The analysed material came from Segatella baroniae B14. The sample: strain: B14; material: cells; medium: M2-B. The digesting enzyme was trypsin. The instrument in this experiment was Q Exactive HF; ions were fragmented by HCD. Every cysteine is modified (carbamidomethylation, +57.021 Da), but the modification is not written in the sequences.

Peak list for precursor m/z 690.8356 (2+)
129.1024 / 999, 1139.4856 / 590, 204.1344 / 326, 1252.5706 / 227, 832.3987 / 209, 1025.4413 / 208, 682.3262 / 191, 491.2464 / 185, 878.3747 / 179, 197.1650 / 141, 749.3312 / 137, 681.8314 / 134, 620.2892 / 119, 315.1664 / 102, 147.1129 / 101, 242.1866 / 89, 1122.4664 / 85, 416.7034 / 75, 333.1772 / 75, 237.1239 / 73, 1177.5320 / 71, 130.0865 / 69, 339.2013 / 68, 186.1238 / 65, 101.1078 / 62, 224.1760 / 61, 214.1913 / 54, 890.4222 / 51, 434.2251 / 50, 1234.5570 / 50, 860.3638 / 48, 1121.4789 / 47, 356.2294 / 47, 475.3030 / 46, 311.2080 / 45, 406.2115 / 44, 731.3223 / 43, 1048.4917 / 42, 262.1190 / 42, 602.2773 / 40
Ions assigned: 147.1129 = y1 +K | 204.1344 = y2 +G | 333.1772 = y3 +E | 434.2251 = y4 +T | 491.2464 = y5 +G | 620.2892 = y6 +E | 749.3312 = y7 +E | 878.3747 = y8 +E | 1025.4413 = y9 +F | 1139.4856 = y10 +N | 1252.5706 = y11 +I | 242.1866 = b2 +KI | 356.2294 = b3 +N | 890.4222 = b7 | 1048.4917 = b9 +GT | 1177.5320 = b10 +E | 1234.5570 = b11 +G | 129.1024 = y1-H2O | 130.0865 = y1-NH3 | 186.1238 = y2-H2O | 315.1664 = y3-H2O | 602.2773 = y6-H2O | 731.3223 = y7-H2O | 860.3638 = y8-H2O | 1121.4789 = y10-H2O | 1122.4664 = y10-NH3 | 224.1760 = b2-H2O | 339.2013 = b3-NH3 | 101.1078 = a1 | 214.1913 = a2 | 681.8314 = prec-H2O^2+ | 682.3262 = prec-NH3^2+ | 262.1190 = internal NF
Candidate: KINFEEEGTEGK
Confidence: 0.99
Close rivals: none
PTMs: none; Molecular formula: C59H93N15O23; Matched intensity: 88%; From protein: beta-fructofuranosidase (PBR_2403, D8DUL0); Organism: Segatella baroniae; Residues whose order the peaks leave open: none